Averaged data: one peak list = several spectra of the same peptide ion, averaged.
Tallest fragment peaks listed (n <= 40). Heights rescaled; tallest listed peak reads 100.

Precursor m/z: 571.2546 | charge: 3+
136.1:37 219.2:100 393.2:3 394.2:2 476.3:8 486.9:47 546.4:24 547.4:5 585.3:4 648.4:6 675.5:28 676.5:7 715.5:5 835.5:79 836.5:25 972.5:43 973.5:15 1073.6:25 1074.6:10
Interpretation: FVGDGYTHC(+57.02)EASGVGR
Confidence: 90%
Next best: n/a
Modifications: carbamidomethylation on C9; Backbone bonds with an ion: 6 of 15; Stretches of unproven order: F1-G5, A11-R16
Matched peaks: Y immonium (136.1), a(2) (219.2), b(5) (476.3), y(9)^2 (486.9), y(6) (546.4), y(6) iso1 (547.4), y(7) (675.5), y(7) iso1 (676.5), y(8) (835.5), y(8) iso1 (836.5), y(9) (972.5), y(9) iso1 (973.5), y(10) (1073.6), y(10) iso1 (1074.6)

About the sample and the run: Sample species: Zea mays. How were the ions fragmented? By HCD. Low-resolution MS/MS; allow 0.5 m/z on fragment masses.